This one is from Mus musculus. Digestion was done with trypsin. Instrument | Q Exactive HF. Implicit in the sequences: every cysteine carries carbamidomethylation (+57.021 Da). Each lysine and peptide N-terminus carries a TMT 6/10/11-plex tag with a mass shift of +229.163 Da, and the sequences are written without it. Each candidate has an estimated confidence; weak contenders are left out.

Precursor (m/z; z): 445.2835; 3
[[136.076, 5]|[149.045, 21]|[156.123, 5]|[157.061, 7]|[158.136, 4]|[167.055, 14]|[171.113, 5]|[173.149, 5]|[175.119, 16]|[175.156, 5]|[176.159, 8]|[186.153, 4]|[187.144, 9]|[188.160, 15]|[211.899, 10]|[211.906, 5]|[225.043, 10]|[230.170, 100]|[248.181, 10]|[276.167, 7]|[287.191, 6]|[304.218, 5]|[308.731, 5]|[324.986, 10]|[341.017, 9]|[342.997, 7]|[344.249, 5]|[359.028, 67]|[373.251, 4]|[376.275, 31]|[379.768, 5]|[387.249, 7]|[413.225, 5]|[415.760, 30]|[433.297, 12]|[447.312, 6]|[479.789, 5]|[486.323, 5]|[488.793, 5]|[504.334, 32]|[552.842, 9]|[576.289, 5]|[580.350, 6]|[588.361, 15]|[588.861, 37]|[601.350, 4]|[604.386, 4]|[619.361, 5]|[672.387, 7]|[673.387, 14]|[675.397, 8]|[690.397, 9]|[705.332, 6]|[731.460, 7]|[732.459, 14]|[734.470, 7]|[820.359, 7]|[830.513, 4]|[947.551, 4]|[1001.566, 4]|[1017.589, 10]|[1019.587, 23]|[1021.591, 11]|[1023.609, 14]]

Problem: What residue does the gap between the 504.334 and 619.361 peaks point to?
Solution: The residue mass of aspartate (D) is 115.027, which matches the gap of 115.027.

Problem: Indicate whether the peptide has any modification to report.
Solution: No, none.

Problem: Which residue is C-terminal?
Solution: Lysine (K)

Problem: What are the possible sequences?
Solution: GKADAGK 0.99

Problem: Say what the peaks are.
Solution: 230.170 = cleaved tag | 287.191 = b1 | 376.275 = y1 | 415.760 = b4 2+ | 433.297 = y2 | 479.789 = b6 2+ | 486.323 = y3-H2O | 504.334 = y3 | 601.350 = y4-H2O | 619.361 = y4 | 672.387 = y5-H2O | 690.397 = y5 | 830.513 = b4

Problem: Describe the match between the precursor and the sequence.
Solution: Theoretical m/z 445.2851; mass error -3.5 ppm.

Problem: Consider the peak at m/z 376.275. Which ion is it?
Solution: m/z 376.275 corresponds to y1, i.e. the last residue (K), charge 1+.